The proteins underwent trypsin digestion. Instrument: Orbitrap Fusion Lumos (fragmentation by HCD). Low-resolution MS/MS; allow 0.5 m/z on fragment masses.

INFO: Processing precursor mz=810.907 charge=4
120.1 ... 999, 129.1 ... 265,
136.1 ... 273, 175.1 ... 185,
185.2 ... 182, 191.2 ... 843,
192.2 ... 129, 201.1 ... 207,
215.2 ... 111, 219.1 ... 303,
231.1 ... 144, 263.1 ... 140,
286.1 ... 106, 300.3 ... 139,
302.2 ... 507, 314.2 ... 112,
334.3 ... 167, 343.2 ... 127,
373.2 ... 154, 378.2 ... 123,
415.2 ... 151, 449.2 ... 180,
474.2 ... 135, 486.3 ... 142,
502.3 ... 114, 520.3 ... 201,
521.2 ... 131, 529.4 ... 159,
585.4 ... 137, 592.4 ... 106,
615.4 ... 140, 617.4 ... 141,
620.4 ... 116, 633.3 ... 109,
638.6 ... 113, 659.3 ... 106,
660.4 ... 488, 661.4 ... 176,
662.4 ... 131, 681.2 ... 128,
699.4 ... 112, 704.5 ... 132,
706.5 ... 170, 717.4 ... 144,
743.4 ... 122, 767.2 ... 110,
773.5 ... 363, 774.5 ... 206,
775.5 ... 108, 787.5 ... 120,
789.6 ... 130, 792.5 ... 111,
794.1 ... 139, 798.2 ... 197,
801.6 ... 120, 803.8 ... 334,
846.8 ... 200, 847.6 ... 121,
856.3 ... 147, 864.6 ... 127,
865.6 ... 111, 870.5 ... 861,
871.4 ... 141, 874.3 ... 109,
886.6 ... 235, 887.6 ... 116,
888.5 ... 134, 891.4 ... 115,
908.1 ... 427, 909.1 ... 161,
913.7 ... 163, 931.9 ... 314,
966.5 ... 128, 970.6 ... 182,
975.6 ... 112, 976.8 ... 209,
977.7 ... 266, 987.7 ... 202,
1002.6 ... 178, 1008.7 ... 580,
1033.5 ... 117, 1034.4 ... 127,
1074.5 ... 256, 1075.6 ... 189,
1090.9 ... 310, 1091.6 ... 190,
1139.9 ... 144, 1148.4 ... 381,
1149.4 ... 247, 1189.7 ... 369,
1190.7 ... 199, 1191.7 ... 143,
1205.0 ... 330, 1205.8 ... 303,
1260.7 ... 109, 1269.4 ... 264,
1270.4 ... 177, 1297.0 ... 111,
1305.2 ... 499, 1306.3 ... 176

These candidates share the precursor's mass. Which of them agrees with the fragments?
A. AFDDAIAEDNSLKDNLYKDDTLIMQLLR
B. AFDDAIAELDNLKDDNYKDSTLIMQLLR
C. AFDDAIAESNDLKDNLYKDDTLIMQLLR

Option B. Matched b and y ions by option: 22 for A, 28 for B and 24 for C.

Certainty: secure
Peak annotations: 120.1: F immonium; 136.1: Y immonium; 175.1: y1; 191.2: a2; 201.1: b2-H2O or y3 2+; 219.1: b2; 449.2: b4; 520.3: b5; 529.4: y4; 633.3: b6; 660.4: y5; 661.4: y5 M+1; 773.5: y6; 774.5: y6 M+1; 803.8: y20 3+; 870.5: y22 3+; 886.6: y7; 887.6: y7 M+1; 908.1: y23 3+; 931.9: y24 3+; 970.6: y8-NH3; 987.7: y8; 1033.5: y17 2+ or a10; 1074.5: y9; 1075.6: y9 M+1; 1090.9: y18 2+; 1148.4: y19 2+; 1189.7: y10; 1190.7: y10 M+1; 1205.0: y20 2+; 1269.4: y21 2+